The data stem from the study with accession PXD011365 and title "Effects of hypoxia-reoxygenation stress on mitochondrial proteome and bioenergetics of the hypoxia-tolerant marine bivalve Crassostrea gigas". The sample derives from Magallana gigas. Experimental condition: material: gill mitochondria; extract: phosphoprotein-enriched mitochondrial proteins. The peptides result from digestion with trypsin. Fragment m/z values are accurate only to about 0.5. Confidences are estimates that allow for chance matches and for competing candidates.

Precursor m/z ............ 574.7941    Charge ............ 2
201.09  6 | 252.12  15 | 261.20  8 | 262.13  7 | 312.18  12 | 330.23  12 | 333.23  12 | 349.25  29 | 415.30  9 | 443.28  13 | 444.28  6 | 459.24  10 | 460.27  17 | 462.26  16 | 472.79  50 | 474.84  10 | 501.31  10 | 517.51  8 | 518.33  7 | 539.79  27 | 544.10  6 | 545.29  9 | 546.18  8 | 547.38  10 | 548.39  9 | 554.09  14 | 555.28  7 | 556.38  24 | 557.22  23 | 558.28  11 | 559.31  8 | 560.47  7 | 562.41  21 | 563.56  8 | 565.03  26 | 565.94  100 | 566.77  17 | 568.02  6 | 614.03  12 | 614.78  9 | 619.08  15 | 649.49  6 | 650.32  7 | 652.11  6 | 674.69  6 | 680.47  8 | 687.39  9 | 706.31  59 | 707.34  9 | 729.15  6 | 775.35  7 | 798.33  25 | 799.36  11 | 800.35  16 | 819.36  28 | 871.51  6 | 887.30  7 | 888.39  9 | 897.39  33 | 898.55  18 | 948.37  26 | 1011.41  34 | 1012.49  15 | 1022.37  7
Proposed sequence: LSEIEDISSR (prob. 99%)
Formula: C47H81N13O20 | Calculated mass: 1147.5721 Da | Error: +1.4 ppm | Explained intensity: 37% | Cleavages seen: 6 of 9 | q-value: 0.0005 | Neutral mass: 1147.574 Da
Ions assigned: 565.94 [p-H2O++], 706.31 [y6+], 349.25 [y3+], 819.36 [y7+], 948.37 [y8+], 800.35 [b7+], 462.26 [y4+], 443.28 [b4+], 312.18 [b3-H2O+], 330.23 [b3+], 474.84 [y8++], 687.39 [b6+], 707.34 [y6+ 13C], 415.30 [a4+], 262.13 [y2+], 887.30 [b8+], 201.09 [b2+]